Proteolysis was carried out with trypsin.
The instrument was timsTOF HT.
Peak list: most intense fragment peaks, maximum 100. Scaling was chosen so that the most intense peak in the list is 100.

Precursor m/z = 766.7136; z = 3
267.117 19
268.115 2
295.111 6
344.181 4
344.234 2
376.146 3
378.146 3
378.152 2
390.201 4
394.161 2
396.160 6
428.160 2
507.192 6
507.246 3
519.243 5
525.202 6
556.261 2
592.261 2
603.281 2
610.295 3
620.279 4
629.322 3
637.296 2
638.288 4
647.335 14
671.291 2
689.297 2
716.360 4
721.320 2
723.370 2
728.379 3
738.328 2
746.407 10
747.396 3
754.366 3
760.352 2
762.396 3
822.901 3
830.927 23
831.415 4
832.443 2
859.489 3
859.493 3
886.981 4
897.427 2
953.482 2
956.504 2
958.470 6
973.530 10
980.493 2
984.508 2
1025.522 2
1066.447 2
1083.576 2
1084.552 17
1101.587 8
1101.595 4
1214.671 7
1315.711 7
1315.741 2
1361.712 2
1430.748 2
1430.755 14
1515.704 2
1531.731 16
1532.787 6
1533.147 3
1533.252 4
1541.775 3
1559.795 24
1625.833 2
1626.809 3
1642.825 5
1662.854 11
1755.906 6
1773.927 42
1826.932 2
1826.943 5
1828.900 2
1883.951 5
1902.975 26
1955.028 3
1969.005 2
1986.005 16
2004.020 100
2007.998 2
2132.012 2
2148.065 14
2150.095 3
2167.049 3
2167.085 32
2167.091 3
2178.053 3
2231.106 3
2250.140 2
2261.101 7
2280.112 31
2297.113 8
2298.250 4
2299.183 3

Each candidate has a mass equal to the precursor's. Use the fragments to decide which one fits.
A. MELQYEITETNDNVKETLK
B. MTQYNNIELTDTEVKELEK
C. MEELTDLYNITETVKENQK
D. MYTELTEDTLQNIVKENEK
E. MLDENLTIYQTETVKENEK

It is D, MYTELTEDTLQNIVKENEK. Counting the matched b and y ions gives 1 for A, 2 for B, 1 for C, 20 for D and 5 for E.

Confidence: almost certain, 99%
Peak identities: y3 390.201, y4 519.243, y5 647.335, y6 746.407, y7 859.489, y8 973.530, y9 1101.587, y10 1214.671, y11 1315.711, y12 1430.748, y13 1559.795, y14 2+ 830.927, y15 1773.927, y16 1902.975, y17 2004.020, y18 2167.085, b2 295.111, b3 396.160, b4 525.202, b5 638.288, y5-H2O 629.322, y8-NH3 956.504, y9-H2O 1083.576, y9-NH3 1084.552, y13-H2O 1541.775, y14-H2O 1642.825, y15-H2O 1755.906, y17-H2O 1986.005, b3-H2O 378.146, b4-H2O 507.192, b5-H2O 620.279, b6-H2O 721.320, b9-H2O 1066.447, a2 267.117, a5 610.295, internal TEL 344.181, internal YTE 394.161, internal YTEL 507.246